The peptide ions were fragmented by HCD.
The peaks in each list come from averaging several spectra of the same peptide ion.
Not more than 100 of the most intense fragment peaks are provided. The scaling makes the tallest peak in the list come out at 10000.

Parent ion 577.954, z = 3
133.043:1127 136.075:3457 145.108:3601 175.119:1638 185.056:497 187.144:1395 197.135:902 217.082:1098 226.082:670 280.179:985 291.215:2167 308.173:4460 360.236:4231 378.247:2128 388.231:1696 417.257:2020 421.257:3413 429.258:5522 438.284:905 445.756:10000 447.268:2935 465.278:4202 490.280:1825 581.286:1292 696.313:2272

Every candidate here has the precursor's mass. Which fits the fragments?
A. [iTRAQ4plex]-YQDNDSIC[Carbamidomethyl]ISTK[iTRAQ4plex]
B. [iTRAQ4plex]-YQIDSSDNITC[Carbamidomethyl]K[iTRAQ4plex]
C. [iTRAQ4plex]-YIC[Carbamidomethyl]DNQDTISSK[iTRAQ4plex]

C, which is [iTRAQ4plex]-YIC[Carbamidomethyl]DNQDTISSK[iTRAQ4plex].

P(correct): 0.99
Fragment ions: 133.043 imm C(cam); 136.075 imm Y; 145.108 tag ion; 217.082 int DT; 280.179 a1; 291.215 y1; 308.173 b1; 360.236 y2-18; 378.247 y2; 421.257 b2; 447.268 y3-18; 465.278 y3; 581.286 b3; 696.313 b4